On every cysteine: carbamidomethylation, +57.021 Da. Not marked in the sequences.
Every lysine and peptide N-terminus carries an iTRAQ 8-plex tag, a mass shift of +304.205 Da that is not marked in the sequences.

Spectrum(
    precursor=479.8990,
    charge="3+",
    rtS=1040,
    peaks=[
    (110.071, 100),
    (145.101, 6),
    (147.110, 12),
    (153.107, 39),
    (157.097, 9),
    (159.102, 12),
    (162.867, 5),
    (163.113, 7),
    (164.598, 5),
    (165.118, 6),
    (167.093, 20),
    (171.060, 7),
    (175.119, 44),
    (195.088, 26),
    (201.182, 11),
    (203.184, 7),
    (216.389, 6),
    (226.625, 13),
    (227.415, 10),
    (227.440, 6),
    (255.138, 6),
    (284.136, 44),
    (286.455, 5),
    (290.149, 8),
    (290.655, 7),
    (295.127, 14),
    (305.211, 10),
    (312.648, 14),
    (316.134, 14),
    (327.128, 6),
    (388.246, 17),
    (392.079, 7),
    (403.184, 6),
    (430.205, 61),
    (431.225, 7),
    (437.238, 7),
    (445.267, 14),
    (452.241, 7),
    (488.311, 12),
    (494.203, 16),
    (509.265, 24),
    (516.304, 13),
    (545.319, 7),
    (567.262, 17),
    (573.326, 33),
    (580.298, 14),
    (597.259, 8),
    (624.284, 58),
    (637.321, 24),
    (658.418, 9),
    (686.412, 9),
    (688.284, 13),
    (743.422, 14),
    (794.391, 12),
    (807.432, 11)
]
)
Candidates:
1. M(+15.99)GAGLGHGM(+15.99)DR 0.99
Modifications: oxidation on M1 and oxidation on M9
Elemental formula: C50[13C]7H96N19[15N]O19S2
Monoisotopic mass: 1436.6807 Da
Error: -3.9 ppm
Bond coverage: 9 of 10
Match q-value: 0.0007
Neutral mass: 1436.675 Da
What each peak is: {"110.07": "imm. H", "175.12": "y1", "284.14": "y5-CH4SO^2+", "290.15": "y2", "305.21": "intact tag", "316.13": "y5^2+", "430.21": "y4-CH4SO", "445.27": "b2-CH4SO", "452.24": "b1", "494.20": "y4", "509.27": "b2", "516.30": "b3-CH4SO", "567.26": "y5-CH4SO", "573.33": "b4-CH4SO", "580.30": "b3", "624.28": "y6-CH4SO", "637.32": "b4", "686.41": "b5-CH4SO", "688.28": "y6", "794.39": "y8-CH4SO", "807.43": "b6"}

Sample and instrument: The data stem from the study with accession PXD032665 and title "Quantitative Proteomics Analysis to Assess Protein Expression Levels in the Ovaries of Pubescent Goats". This one is from Capra hircus. The sample: strain: Anhui white goat; material: ovary; itraq mix: prepubertal and pubertal ovaries. Digestion: trypsin. The instrument in this experiment was Q Exactive HF.